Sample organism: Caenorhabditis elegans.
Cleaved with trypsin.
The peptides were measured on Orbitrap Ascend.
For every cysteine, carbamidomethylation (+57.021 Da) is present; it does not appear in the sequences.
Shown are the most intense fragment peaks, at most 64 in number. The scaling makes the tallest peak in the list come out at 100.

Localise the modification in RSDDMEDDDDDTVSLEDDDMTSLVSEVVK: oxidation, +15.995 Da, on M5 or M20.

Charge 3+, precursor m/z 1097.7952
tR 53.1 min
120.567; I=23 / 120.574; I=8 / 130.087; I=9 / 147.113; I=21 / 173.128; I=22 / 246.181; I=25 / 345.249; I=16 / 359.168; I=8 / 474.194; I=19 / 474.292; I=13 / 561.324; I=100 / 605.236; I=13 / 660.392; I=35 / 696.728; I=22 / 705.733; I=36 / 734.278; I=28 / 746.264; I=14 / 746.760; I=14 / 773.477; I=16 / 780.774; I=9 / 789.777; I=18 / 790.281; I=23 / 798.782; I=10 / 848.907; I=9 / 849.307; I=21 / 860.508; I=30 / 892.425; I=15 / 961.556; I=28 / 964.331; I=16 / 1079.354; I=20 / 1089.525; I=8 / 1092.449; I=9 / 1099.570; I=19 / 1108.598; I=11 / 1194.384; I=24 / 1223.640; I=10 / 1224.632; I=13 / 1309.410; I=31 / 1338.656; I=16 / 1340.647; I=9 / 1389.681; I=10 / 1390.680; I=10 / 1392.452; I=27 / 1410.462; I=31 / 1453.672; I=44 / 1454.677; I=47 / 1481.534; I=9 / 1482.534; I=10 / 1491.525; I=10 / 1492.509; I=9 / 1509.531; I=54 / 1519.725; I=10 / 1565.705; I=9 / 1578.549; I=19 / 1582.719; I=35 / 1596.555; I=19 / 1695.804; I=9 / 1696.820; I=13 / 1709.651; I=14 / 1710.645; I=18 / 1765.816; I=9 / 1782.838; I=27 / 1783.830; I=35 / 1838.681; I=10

site: M20 | peptide: RSDDMEDDDDDTVSLEDDDM(ox)TSLVSEVVK. The site that agrees with b12^2 at 705.733, y13 at 1453.672 and b13 at 1509.531 is M20 and not M5.

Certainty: fairly high
Interpreted peaks: 147.113 (y1); 246.181 (y2); 345.249 (y3); 173.128 (y3^2); 474.292 (y4); 561.324 (y5); 660.392 (y6); 773.477 (y7); 860.508 (y8); 961.556 (y9); 1108.598 (y10); 1338.656 (y12); 1453.672 (y13); 1582.719 (y14); 1695.804 (y15); 1782.838 (y16); 359.168 (b3); 474.194 (b4); 605.236 (b5); 734.278 (b6); 849.307 (b7); 964.331 (b8); 1079.354 (b9); 1194.384 (b10); 1309.410 (b11); 1410.462 (b12); 705.733 (b12^2); 1509.531 (b13); 1596.555 (b14); 798.782 (b14^2); 1709.651 (b15); 1838.681 (b16); 130.087 (y1-NH3); 1389.681 (y13-CH4SO); 1565.705 (y14-NH3); 1765.816 (y16-NH3); 1392.452 (b12-H2O); 696.728 (b12-H2O^2); 1491.525 (b13-H2O); 1492.509 (b13-NH3); 746.264 (b13-H2O^2); 746.760 (b13-NH3^2); 1578.549 (b14-H2O); 789.777 (b14-H2O^2); 1481.534 (a13); 790.281 (b14-H2O^2 iso1); 1390.680 (y13-CH4SO iso1); 1454.677 (y13 iso1); 1482.534 (a13 iso1); 1696.820 (y15 iso1); 1710.645 (b15 iso1); 1783.830 (y16 iso1)